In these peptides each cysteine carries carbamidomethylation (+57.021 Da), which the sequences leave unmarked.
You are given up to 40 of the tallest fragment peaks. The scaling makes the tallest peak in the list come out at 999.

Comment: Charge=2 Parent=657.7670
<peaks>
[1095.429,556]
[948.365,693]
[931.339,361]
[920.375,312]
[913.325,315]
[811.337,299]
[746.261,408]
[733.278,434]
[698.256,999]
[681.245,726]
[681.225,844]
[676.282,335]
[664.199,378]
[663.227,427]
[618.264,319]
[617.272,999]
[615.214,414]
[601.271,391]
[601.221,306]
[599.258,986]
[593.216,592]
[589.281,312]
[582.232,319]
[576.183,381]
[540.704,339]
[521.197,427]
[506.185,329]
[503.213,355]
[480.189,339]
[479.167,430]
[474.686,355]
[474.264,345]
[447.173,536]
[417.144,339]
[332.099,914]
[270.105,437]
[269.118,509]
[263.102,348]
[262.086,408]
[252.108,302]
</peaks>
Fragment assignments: b3-NH3 = 270.105, b4 = 447.173, int. CGNF = 479.167, y5-NH3 = 521.197, b6-H2O = 599.258, b6 = 617.272, y6-NH3 = 681.225, y6 = 698.256, y7 = 811.337, a9 = 920.375, b9-NH3 = 931.339, b9 = 948.365, b10 = 1095.429
Proposed sequence: GQTCGLCGNFNS, probability 0.90
Molecular formula: C51H79N17O20S2 | Error: +5.0 ppm | Share of listed intensity explained: 42% | Measured neutral mass: 1313.519 Da | Peptide ends: one end was not made by the enzyme

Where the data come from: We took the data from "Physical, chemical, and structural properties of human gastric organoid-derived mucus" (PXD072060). The study covers Homo sapiens and Sus scrofa domesticus. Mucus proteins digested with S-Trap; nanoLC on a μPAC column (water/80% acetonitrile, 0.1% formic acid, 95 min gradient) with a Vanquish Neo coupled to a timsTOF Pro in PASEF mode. Protease for the digest: trypsin. MS instrument: Bruker Daltonics timsTOF series.